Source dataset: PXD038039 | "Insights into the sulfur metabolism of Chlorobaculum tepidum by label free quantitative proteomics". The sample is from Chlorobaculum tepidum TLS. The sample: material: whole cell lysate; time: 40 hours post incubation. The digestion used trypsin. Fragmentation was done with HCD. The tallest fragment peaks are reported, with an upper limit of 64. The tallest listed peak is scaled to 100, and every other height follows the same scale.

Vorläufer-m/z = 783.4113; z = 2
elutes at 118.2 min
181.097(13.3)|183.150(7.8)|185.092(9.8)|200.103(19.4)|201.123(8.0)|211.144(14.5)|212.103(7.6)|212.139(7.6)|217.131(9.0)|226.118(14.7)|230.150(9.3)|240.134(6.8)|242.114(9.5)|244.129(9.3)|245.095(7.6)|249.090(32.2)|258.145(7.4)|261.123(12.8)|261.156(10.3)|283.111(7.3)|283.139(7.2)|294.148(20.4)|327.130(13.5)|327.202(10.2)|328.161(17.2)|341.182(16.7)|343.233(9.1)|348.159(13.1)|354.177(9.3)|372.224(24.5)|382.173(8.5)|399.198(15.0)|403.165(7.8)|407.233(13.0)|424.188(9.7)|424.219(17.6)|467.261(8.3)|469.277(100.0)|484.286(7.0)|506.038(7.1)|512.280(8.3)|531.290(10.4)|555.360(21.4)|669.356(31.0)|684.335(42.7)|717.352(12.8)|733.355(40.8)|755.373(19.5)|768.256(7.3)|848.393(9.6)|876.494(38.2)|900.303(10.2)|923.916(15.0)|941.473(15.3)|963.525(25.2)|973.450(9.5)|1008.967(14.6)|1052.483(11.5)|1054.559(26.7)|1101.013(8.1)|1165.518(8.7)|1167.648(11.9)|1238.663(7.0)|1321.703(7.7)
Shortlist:
* AGAQAILSVAPYYNK | high
Molecular formula: C72H112N18O21; Intensity explained: 26%; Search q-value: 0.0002; Protein: 4-hydroxy-tetrahydrodipicolinate synthase (dapA, Q8KC06); Organism: Chlorobaculum tepidum; Precursor neutral mass: 1564.808 Da
Peak assignments: y2 261.156, y3 424.219, y5 684.335, y6 755.373, y8 941.473, y9 1054.559, y10 1167.648, b3 200.103, b4 328.161, b5 399.198, b6 512.280, y2-NH3 244.129, b5-NH3 382.173, a6 484.286, int. SVA-H2O 240.134, int. SVA 258.145, int. PYY 424.188